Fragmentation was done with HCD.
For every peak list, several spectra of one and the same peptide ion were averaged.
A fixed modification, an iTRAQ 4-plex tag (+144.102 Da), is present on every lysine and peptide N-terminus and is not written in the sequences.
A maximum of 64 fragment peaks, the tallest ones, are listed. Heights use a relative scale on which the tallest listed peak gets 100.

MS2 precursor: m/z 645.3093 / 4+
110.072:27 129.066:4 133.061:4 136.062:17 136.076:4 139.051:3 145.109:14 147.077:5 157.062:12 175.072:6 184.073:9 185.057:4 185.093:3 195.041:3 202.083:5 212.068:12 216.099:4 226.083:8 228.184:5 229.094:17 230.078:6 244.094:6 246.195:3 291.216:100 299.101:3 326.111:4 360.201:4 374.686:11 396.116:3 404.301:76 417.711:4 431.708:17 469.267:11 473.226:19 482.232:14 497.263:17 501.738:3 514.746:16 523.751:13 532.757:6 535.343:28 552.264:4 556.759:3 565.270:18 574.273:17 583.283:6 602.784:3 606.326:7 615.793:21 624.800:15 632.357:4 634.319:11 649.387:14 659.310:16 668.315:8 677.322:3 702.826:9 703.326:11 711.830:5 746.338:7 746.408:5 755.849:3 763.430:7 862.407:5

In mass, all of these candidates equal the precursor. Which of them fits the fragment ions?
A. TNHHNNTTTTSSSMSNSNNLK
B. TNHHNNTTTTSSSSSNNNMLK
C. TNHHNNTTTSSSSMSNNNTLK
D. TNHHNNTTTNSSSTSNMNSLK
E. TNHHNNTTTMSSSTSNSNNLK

Candidate B. Counting the matched b and y ions gives 12 for A, 15 for B, 11 for C, 12 for D and 11 for E.

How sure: 99%
Fragment annotation: 291.22 (y1) | 404.30 (y2) | 535.34 (y3) | 649.39 (y4) | 763.43 (y5) | 360.20 (b2) | 497.26 (b3) | 634.32 (b4) | 374.69 (b5++) | 862.41 (b6) | 431.71 (b6++) | 482.23 (b7++) | 532.76 (b8++) | 583.28 (b9++) | 677.32 (b11++) | 632.36 (y4-NH3) | 746.41 (y5-NH3) | 473.23 (b7-H2O++) | 523.75 (b8-H2O++) | 574.27 (b9-H2O++) | 624.80 (b10-H2O++) | 668.32 (b11-H2O++) | 711.83 (b12-H2O++) | 469.27 (a3) | 606.33 (a4) | 147.08 (SS-CO internal) | 157.06 (SS-H2O internal) | 175.07 (SS internal) | 184.07 (SN-H2O internal) | 202.08 (SN internal) | 216.10 (NT internal) | 229.09 (NN internal) | 110.07 (immonium H) | 145.11 (whole tag)